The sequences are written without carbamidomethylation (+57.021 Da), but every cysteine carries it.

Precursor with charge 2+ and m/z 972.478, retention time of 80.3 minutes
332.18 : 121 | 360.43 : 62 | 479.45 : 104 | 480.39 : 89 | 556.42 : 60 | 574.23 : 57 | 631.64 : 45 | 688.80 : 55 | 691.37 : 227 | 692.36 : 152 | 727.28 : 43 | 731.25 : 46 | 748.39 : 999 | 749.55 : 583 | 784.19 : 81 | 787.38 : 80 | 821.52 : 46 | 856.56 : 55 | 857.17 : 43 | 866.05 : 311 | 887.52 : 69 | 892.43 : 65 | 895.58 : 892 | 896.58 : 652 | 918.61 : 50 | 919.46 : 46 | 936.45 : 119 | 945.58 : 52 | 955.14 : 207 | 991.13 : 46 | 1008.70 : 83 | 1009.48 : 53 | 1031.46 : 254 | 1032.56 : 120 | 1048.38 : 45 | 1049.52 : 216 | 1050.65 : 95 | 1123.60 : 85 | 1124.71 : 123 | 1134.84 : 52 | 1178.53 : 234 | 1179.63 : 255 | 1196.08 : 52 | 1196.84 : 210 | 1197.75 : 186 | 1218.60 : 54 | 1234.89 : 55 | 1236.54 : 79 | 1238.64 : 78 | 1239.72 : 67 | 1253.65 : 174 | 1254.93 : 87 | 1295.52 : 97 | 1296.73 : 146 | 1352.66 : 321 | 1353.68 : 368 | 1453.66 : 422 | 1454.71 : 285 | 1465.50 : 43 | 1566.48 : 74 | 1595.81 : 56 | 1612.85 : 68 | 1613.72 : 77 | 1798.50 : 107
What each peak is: [(748.39, "y8"), (895.58, "y9"), (896.58, "y9 iso1"), (749.55, "y8 iso1"), (1453.66, "y15"), (1352.66, "y14"), (1454.71, "y15 iso1"), (1179.63, "b11-NH3"), (1031.46, "b10-H2O"), (1178.53, "b11-H2O"), (691.37, "y7"), (1049.52, "b10"), (1253.65, "b12"), (332.18, "y4"), (1032.56, "b10-H2O iso1"), (936.45, "b9"), (479.45, "y5"), (1295.52, "y13"), (1050.65, "b10 iso1"), (1123.60, "y11"), (1008.70, "y10"), (784.19, "y16(2+)"), (1238.64, "y12"), (1613.72, "b15 iso1"), (1612.85, "b15"), (1239.72, "y12 iso1"), (574.23, "b5-H2O"), (856.56, "y17-H2O(2+)"), (821.52, "b8"), (727.28, "y15(2+)")]
Best hit: LTYLTGGDDIFGPDFGGAK (confident)
Modifications: none
Chemical formula: C89H130N20O29
Explained intensity: 68%
Cleavages seen: 12 of 18
Organism: Rhizobium leguminosarum
Observed mass: 1942.941 Da
Residues whose order the peaks leave open: L1-Y3, P13-D14, G16-K19

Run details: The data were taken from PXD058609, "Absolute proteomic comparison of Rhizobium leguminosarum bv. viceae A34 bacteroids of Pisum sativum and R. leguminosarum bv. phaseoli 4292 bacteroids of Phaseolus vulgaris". Sample details: material: root nodule bacteroids. Digestion was done with trypsin. The mass spectrometer used was LTQ Orbitrap, with CID as the fragmentation method. MS2 resolution: low (0.5 m/z tolerance).